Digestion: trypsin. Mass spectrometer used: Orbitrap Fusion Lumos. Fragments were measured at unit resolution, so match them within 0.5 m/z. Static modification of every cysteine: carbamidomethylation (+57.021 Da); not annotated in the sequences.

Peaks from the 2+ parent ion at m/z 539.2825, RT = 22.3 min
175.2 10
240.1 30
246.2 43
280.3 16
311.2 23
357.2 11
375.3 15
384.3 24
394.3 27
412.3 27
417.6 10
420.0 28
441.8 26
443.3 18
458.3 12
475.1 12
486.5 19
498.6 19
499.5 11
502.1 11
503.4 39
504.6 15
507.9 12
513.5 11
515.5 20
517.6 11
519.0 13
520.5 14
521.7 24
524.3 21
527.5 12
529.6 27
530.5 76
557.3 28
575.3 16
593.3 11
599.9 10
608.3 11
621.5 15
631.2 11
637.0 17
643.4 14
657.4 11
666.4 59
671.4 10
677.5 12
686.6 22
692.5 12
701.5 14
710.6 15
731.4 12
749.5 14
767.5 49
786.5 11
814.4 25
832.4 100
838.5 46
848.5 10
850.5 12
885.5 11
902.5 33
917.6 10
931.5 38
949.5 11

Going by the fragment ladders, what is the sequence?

The precursor has m/z 539.2825 and charge 2+, which gives a neutral mass of 1076.550 Da.

Beginning at water plus a proton (19.018), read the y ions from the C-terminus:
y2 246.2: +227.2 = a gap that fits A + R, or K/Q + V, or L/I + N (order open)
y3 375.3: +129.1 = E
y4 503.4: +128.1 = K/Q
y5 666.4: +163.0 = Y
y6 767.5: +101.1 = T
y7 838.5: +71.0 = A
Whole peptide (MH+) minus the last y ion: 239.1 = a gap, not read here

In the b series, reading runs from the N-terminus and begins at a proton (1.007):
b? 240.1: +239.1 = a gap, not read here
b? 311.2: +71.1 = A
b? 412.3: +101.1 = T
b? 575.3: +163.0 = Y
b? 832.4: +257.1 = a gap that fits A + W, or C(+57.02) + P, or E + K/Q, or R + T (order open)
b? 931.5: +99.1 = V
Last b ion to MH+ minus water: 128.0 = K/Q

So far the sequence reads {239.1}ATY(K/Q)EV(K/Q), with masses in place of the unread parts.

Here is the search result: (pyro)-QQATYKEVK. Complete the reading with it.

(pyro)-QQ weighs 239.091, for the gap of 239.1.
The whole peptide comes to 1076.550 Da, against 1076.550 measured.

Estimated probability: 99%
Peak annotations:
mz,ion
246.2,y2
375.3,y3
503.4,y4
666.4,y5
767.5,y6
838.5,y7
420.0,y7^2
240.1,b2
311.2,b3
412.3,b4
575.3,b5
832.4,b7
931.5,b8
357.2,y3-H2O
749.5,y6-H2O
949.5,y8-NH3
394.3,b4-H2O
557.3,b5-H2O
814.4,b7-H2O
530.5,precursor-H2O^2
504.6,y4 iso1